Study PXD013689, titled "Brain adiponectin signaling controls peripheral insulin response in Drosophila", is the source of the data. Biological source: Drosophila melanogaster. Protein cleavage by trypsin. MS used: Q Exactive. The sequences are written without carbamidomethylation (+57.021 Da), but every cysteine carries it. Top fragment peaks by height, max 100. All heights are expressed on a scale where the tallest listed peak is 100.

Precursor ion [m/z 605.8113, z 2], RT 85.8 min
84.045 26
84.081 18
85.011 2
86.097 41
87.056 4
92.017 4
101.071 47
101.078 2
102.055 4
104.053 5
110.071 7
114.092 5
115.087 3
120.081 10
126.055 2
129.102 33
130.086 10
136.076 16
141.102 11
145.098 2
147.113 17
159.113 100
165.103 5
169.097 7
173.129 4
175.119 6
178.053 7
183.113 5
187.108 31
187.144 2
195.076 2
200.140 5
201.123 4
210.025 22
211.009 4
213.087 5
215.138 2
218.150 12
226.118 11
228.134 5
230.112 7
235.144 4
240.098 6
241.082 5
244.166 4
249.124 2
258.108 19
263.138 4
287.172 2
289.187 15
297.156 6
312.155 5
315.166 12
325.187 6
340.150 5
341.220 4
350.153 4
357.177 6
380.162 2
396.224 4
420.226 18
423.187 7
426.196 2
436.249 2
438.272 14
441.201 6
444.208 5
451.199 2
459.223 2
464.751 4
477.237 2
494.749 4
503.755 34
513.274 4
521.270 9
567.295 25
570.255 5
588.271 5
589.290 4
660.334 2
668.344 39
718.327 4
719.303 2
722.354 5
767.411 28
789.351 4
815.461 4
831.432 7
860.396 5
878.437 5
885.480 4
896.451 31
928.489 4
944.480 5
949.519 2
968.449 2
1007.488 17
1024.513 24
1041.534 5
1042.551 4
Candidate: SVQEVTFMAAK (very high)
Calculated monoisotopic mass: 1209.6064 Da
Bond coverage: 9 of 10
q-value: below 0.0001
Protein match: GH07340p (Dmel\CG7556, Q9VWL4)
Protein positions: 337-347
Taxon: Drosophila melanogaster
Observed mass: 1209.608 Da
Explained peaks: 84.045 -> Imm-E-H2O | 84.081 -> Imm-K-NH3 | 101.071 -> Imm-Q | 102.055 -> Imm-E | 104.053 -> Imm-M | 120.081 -> Imm-F | 129.102 -> y1-H2O | 130.086 -> y1-NH3 | 147.113 -> y1 | 159.113 -> a2 | 169.097 -> b2-H2O | 187.108 -> b2 | 200.140 -> y2-H2O | 201.123 -> y2-NH3 | 218.150 -> y2 | 228.134 -> int(VQ) | 230.112 -> int(QE-CO) | 240.098 -> int(QE-H2O) | 249.124 -> int(TF) | 258.108 -> int(QE) | 287.172 -> a3 | 289.187 -> y3 | 297.156 -> b3-H2O | 315.166 -> b3 | 350.153 -> int(FMA) | 357.177 -> int(VQE) | 380.162 -> int(TFM) | 420.226 -> y4 | 426.196 -> b4-H2O | 444.208 -> b4 | 451.199 -> int(TFMA) | 477.237 -> int(EVTF) | 503.755 -> y9-H2O 2+ | 567.295 -> y5 | 668.344 -> y6 | 767.411 -> y7 | 878.437 -> y8-H2O | 896.451 -> y8 | 1007.488 -> y9-NH3 | 1024.513 -> y9